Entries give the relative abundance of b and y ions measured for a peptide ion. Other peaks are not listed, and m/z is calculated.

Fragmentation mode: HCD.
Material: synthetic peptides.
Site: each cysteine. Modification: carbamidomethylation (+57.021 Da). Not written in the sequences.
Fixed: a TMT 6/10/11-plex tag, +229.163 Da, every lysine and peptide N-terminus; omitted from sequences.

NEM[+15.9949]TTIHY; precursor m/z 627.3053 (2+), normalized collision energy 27
mass=319.140, height=879 y2
mass=344.213, height=10 b1
mass=432.224, height=50 y3
mass=473.256, height=50 b2
mass=533.272, height=30 y4
mass=536.768, height=609 b7²⁺
mass=620.291, height=70 b3
mass=721.339, height=50 b4
mass=781.355, height=10 y6
mass=822.386, height=380 b5
mass=935.471, height=999 b6

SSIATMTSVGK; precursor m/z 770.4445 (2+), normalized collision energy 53
mass=317.202, height=729 b1
mass=404.234, height=999 b2
mass=433.297, height=130 y2
mass=517.318, height=350 b3
mass=532.366, height=30 y3
mass=588.355, height=260 b4
mass=619.398, height=20 y4
mass=689.403, height=100 b5
mass=720.445, height=10 y5
mass=820.444, height=10 b6

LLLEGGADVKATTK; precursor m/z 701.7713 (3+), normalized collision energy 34
mass=343.254, height=330 b1
mass=376.276, height=70 y1
mass=456.338, height=270 b2
mass=477.323, height=60 y2
mass=503.837, height=120 y5²⁺
mass=553.371, height=999 y6²⁺
mass=569.422, height=150 b3
mass=578.371, height=110 y3
mass=610.884, height=60 y7²⁺
mass=646.403, height=30 y8²⁺
mass=649.408, height=170 y4
mass=674.914, height=60 y9²⁺
mass=698.465, height=190 b4
mass=703.424, height=350 y10²⁺
mass=727.953, height=150 b10²⁺
mass=755.486, height=30 b5
mass=763.471, height=60 b11²⁺
mass=767.946, height=210 y11²⁺
mass=812.508, height=30 b6
mass=813.995, height=30 b12²⁺
mass=824.488, height=210 y12²⁺
mass=864.519, height=20 b13²⁺
mass=881.030, height=260 y13²⁺
mass=883.545, height=30 b7
mass=998.572, height=210 b8
mass=1006.666, height=20 y5
mass=1097.640, height=20 b9

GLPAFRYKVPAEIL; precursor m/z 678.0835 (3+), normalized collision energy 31
mass=132.102, height=285 y1
mass=245.186, height=500 y2
mass=287.192, height=214 b1
mass=400.276, height=785 b2
mass=436.271, height=500 b6²⁺
mass=542.318, height=428 y5
mass=568.366, height=214 b4
mass=641.387, height=71 y6
mass=696.432, height=143 b8²⁺
mass=745.966, height=285 b9²⁺
mass=816.987, height=571 y12²⁺
mass=830.011, height=214 b11²⁺
mass=873.529, height=143 y13²⁺
mass=894.532, height=999 b12²⁺
mass=951.074, height=143 b13²⁺
mass=1161.708, height=71 y8

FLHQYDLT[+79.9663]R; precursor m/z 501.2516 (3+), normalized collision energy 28
mass=175.119, height=80 y1
mass=314.194, height=400 b3²⁺
mass=377.239, height=80 b1
mass=378.224, height=999 b4²⁺
mass=459.755, height=150 b5²⁺
mass=490.323, height=629 b2
mass=517.269, height=250 b6²⁺
mass=573.811, height=20 b7²⁺
mass=584.244, height=30 y4
mass=627.382, height=689 b3
mass=747.307, height=40 y5
mass=755.440, height=20 b4

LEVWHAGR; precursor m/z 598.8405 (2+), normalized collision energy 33
mass=175.119, height=651 y1
mass=232.140, height=116 y2
mass=303.178, height=279 y3
mass=343.254, height=441 b1
mass=440.236, height=256 y4
mass=447.755, height=883 b5²⁺
mass=472.297, height=767 b2
mass=483.274, height=627 b6²⁺
mass=511.785, height=372 b7²⁺
mass=571.365, height=767 b3
mass=626.316, height=325 y5
mass=725.384, height=534 y6
mass=757.445, height=999 b4
mass=854.427, height=790 y7
mass=894.503, height=372 b5
mass=965.541, height=116 b6
mass=1022.562, height=395 b7

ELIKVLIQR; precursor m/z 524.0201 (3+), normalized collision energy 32
mass=175.119, height=589 y1
mass=303.178, height=40 y2
mass=359.213, height=150 b1
mass=416.262, height=70 y3
mass=471.823, height=390 b4²⁺
mass=493.340, height=60 y6²⁺
mass=521.357, height=919 b5²⁺
mass=529.346, height=100 y4
mass=549.882, height=130 y7²⁺
mass=577.899, height=989 b6²⁺
mass=585.381, height=80 b3
mass=606.424, height=390 y8²⁺
mass=628.414, height=120 y5
mass=634.441, height=999 b7²⁺
mass=698.471, height=909 b8²⁺

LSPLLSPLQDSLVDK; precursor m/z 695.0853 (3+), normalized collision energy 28
mass=343.254, height=30 b1
mass=376.276, height=360 y1
mass=430.286, height=90 b2
mass=491.303, height=719 y2
mass=590.371, height=999 y3
mass=622.358, height=200 y9²⁺
mass=640.423, height=130 b4
mass=665.874, height=80 y10²⁺
mass=703.455, height=190 y4
mass=753.507, height=500 b5
mass=790.487, height=150 y5
mass=840.539, height=999 b6
mass=905.514, height=180 y6
mass=1033.573, height=80 y7
mass=1050.676, height=160 b8

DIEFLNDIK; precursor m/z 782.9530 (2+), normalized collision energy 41
mass=345.197, height=999 b1
mass=376.276, height=450 y1
mass=458.281, height=310 b2
mass=489.360, height=599 y2
mass=587.324, height=819 b3
mass=604.387, height=110 y3
mass=718.430, height=160 y4
mass=734.392, height=410 b4
mass=831.514, height=90 y5
mass=847.476, height=140 b5
mass=961.519, height=80 b6
mass=978.582, height=70 y6
mass=1076.546, height=280 b7
mass=1107.625, height=40 y7
mass=1189.630, height=30 b8
mass=1220.709, height=30 y8

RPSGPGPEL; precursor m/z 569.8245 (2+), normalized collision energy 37
mass=132.102, height=50 y1
mass=261.145, height=30 y2
mass=314.192, height=110 b4²⁺
mass=358.197, height=270 y3
mass=362.719, height=90 b5²⁺
mass=386.271, height=180 b1
mass=391.230, height=220 b6²⁺
mass=415.219, height=30 y4
mass=439.756, height=220 b7²⁺
mass=504.277, height=999 b8²⁺
mass=512.271, height=180 y5
mass=627.378, height=120 b4
mass=753.378, height=80 y8
mass=781.452, height=250 b6
mass=1007.547, height=50 b8